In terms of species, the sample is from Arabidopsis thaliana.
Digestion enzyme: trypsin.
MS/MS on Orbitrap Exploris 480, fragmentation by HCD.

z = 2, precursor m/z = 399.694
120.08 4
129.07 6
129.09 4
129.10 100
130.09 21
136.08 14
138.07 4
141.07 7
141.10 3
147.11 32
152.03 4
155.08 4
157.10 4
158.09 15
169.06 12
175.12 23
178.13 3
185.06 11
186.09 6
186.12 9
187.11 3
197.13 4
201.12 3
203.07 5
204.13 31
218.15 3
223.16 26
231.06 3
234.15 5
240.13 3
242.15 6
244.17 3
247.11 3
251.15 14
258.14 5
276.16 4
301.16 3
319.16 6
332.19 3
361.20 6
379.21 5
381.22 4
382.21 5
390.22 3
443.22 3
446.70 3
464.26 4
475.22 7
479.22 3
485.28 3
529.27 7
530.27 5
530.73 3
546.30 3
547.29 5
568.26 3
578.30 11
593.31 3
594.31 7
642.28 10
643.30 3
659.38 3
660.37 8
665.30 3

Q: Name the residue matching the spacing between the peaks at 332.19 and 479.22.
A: They sit 147.03 apart, and that matches methionine (M) with oxidation (residue mass 147.04).

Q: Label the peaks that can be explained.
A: 147.11 y1; 218.15 y2; 332.19 y3; 479.22 y4; 642.28 y5; 157.10 b2; 130.09 y1-NH3; 201.12 y2-NH3; 129.10 a2; 136.08 imm Y

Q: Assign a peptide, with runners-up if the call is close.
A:
1) GVYM[+15.9949]NAK (very high)

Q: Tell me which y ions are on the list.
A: y1, y2, y3, y4 and y5.

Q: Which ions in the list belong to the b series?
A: b2.

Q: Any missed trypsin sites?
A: None.